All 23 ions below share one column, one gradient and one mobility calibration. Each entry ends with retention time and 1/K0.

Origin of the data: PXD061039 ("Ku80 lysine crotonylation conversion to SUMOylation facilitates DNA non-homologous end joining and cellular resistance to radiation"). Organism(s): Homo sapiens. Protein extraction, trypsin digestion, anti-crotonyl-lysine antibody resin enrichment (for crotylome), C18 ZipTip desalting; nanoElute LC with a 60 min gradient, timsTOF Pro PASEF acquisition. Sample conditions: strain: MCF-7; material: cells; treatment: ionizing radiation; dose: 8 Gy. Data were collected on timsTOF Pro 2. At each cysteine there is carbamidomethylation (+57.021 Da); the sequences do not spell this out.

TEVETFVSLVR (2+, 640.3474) RT 53.6 min; 1/K0 = 0.957
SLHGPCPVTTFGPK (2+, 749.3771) RT 21.9 min; 1/K0 = 1.031
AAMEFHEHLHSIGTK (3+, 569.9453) RT 11.8 min; 1/K0 = 0.830
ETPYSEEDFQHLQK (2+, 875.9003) RT 22.7 min; 1/K0 = 1.098
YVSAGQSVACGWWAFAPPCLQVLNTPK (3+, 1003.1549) RT 83.4 min; 1/K0 = 1.070
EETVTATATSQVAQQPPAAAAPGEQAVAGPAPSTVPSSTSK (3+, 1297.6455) RT 40.1 min; 1/K0 = 1.149
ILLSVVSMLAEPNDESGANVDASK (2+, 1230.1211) RT 76.5 min; 1/K0 = 1.327
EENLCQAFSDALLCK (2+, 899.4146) RT 66.5 min; 1/K0 = 1.143
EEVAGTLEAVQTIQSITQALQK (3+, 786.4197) RT 83.4 min; 1/K0 = 0.990
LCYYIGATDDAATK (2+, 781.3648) RT 30.7 min; 1/K0 = 1.036
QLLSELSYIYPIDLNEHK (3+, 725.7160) RT 73.5 min; 1/K0 = 1.014
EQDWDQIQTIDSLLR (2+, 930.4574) RT 75.7 min; 1/K0 = 1.140
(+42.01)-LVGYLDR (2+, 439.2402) RT 36.8 min; 1/K0 = 0.813
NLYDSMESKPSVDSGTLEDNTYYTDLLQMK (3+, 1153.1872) RT 70.4 min; 1/K0 = 1.089
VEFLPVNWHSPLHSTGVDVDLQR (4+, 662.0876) RT 61.7 min; 1/K0 = 0.859
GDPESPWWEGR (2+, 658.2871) RT 34.2 min; 1/K0 = 0.928
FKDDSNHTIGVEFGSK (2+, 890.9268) RT 17.7 min; 1/K0 = 1.104
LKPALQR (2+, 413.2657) RT 3.2 min; 1/K0 = 0.788
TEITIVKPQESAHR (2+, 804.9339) RT 9.8 min; 1/K0 = 1.060
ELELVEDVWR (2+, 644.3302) RT 62.1 min; 1/K0 = 0.936
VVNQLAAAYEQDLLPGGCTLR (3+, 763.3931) RT 64.6 min; 1/K0 = 0.996
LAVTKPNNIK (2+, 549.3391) RT 7.5 min; 1/K0 = 0.908
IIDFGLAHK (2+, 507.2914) RT 27.7 min; 1/K0 = 0.890